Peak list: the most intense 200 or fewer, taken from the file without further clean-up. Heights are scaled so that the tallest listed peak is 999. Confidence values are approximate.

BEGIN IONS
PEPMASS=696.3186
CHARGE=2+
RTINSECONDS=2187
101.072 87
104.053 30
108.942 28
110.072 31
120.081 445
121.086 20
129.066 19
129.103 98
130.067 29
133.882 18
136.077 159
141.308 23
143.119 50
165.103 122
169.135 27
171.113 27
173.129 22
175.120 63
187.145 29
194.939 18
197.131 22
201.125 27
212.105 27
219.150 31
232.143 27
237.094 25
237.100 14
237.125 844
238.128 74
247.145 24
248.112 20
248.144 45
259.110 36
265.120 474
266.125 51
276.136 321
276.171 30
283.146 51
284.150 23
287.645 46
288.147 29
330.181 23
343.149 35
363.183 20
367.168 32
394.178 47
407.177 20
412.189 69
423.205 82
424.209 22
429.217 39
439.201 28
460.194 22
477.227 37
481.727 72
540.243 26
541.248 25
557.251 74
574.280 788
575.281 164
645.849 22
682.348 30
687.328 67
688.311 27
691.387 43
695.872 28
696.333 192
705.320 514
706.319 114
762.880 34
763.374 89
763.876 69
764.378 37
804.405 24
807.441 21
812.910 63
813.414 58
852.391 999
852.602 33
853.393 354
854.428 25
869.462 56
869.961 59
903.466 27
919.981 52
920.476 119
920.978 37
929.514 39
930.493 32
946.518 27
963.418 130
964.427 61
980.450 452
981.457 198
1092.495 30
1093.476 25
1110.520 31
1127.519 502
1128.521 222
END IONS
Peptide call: TYFQFMPNMGR (0.99)
PTMs: none
Theoretical neutral mass: 1390.6162 Da
Mass error: +4.6 ppm
Intensity explained: 75%
Source protein: NADH-quinone oxidoreductase subunit D (nuoD, A0A4P6HLG8)
Location: 75-85
Precursor neutral mass: 1390.623 Da
Residues the ladder does not order: T1-Y2
Labelled peaks: 852.391 [y7], 237.125 [a2], 574.280 [y5], 705.320 [y6], 1127.519 [y9], 265.120 [b2], 980.450 [y8], 120.081 [imm(F)], 853.393 [y7 iso1], 276.136 [int(FQ)], 1128.521 [y9 iso1], 981.457 [y8 iso1], 575.281 [y5 iso1], 136.077 [imm(Y)], 963.418 [y8-NH3], 706.319 [y6 iso1], 101.072 [imm(Q)], 423.205 [int(FQF)], 557.251 [y5-NH3], 238.128 [a2 iso1], 412.189 [b3], 175.120 [y1], 964.427 [y8-NH3 iso1], 266.125 [b2 iso1], 394.178 [b3-H2O], 287.645 [y5^2+], 477.227 [y4], 104.053 [imm(M)], 288.147 [y5^2+ iso1], 439.201 [int(YFQ)], 232.143 [y2], 212.105 [int(PN)], 540.243 [b4], 424.209 [int(FQF) iso1], 407.177 [int(QFM)], 363.183 [y3], 121.086 [imm(F) iso1]

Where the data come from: Sample details: material: cells; genotype: wild type; treatment: electron donor: methanol; dose: 20 mM; medium: sulfate basal medium with cobalt and vitamin B12; time: mid-exponential phase. Enzyme: trypsin. Acquisition: HCD on Orbitrap Exploris 480.